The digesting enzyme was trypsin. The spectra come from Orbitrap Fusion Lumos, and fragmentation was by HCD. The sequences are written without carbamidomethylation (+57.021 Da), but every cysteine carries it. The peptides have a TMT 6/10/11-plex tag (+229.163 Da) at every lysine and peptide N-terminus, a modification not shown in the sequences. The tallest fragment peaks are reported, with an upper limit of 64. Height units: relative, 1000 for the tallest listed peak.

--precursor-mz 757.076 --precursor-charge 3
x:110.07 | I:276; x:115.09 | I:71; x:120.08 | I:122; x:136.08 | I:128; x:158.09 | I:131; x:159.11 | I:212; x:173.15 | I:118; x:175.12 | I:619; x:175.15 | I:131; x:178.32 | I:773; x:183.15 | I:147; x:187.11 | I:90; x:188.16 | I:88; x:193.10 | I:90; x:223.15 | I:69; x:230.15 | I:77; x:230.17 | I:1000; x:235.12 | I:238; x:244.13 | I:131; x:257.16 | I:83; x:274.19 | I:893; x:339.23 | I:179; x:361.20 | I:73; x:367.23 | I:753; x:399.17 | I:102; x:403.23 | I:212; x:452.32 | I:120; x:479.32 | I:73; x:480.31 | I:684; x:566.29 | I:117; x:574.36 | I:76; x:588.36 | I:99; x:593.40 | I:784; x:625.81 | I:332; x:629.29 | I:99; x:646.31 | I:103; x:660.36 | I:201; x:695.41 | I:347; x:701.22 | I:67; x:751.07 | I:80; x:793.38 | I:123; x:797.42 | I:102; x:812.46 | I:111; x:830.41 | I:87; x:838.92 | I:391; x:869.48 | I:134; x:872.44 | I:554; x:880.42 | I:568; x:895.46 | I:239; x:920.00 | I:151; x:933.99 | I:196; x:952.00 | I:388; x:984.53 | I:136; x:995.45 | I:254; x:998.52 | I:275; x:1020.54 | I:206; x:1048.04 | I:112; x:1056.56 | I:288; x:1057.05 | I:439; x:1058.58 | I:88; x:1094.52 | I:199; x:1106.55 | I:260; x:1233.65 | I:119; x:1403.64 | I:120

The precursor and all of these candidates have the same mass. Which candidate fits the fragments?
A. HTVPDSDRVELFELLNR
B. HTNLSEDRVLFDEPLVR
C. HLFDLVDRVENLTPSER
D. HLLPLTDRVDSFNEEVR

It's D: HLLPLTDRVDSFNEEVR.

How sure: 99%
Identified fragments: y_1 = 175.12 | y_2 = 274.19 | y_3 = 403.23 | y_5 = 646.31 | y_6 = 793.38 | y_7 = 880.42 | y_8 = 995.45 | y_9 = 1094.52 | y_10²⁺ = 625.81 | y_14²⁺ = 838.92 | y_15²⁺ = 895.46 | y_16²⁺ = 952.00 | b_1 = 367.23 | b_2 = 480.31 | b_3 = 593.40 | b_8²⁺ = 588.36 | b_10²⁺ = 695.41 | b_12²⁺ = 812.46 | b_13²⁺ = 869.48 | b_14²⁺ = 933.99 | b_15²⁺ = 998.52 | b_16²⁺ = 1048.04 | y_1-NH3 = 158.09 | y_2-NH3 = 257.16 | y_5-NH3 = 629.29 | y_14-NH3²⁺ = 830.41 | a_1 = 339.23 | a_2 = 452.32 | prec-H2O³⁺ = 751.07 | immonium H = 110.07 | immonium F = 120.08 | whole tag = 230.17